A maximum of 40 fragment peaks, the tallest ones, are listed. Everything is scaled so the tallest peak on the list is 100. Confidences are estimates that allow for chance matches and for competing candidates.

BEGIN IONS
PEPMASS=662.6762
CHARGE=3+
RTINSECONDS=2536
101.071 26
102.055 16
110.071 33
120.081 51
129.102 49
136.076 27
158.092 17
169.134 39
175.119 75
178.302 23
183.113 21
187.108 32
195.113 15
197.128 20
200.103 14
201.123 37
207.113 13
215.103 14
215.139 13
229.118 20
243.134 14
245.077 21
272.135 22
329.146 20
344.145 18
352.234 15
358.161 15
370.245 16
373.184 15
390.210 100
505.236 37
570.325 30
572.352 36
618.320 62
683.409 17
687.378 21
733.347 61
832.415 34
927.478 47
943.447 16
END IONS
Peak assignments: {"175.119": "y1", "390.210": "y3", "505.236": "y4", "618.320": "y5", "733.347": "y6", "832.415": "y7", "370.245": "b3", "570.325": "b5", "683.409": "b6", "927.478": "b8", "158.092": "y1-NH3", "272.135": "y2-NH3", "373.184": "y3-NH3", "943.447": "y8-NH3", "352.234": "b3-H2O", "187.108": "internal-DV-CO", "200.103": "internal-QA", "201.123": "internal-DI-CO", "215.103": "internal-DV", "215.139": "internal-EL-CO", "229.118": "internal-DI", "243.134": "internal-EL", "245.077": "internal-ED", "329.146": "internal-QAE", "344.145": "internal-EDV", "358.161": "internal-LED", "101.071": "imm(Q)", "102.055": "imm(E)"}
Rank 1: KLQAELEDVQVDIDTNR (confidence 99%)
Mods: none | Formula: C83H140N24O32 | Calculated monoisotopic mass: 1985.0065 Da | Mass error: +0.1 ppm | Matched intensity: 70% | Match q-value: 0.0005 | Protein match: Myosin motor domain-containing protein (O3P69_018921, A0AAW0SHC1) | Residues: 1084-1100 | Neutral mass: 1985.007 Da

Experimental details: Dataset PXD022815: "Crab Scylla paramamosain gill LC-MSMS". The sample was prepared from Scylla paramamosain. The digest was prepared with trypsin. Acquisition details: instrument Orbitrap Fusion Lumos, fragmentation HCD.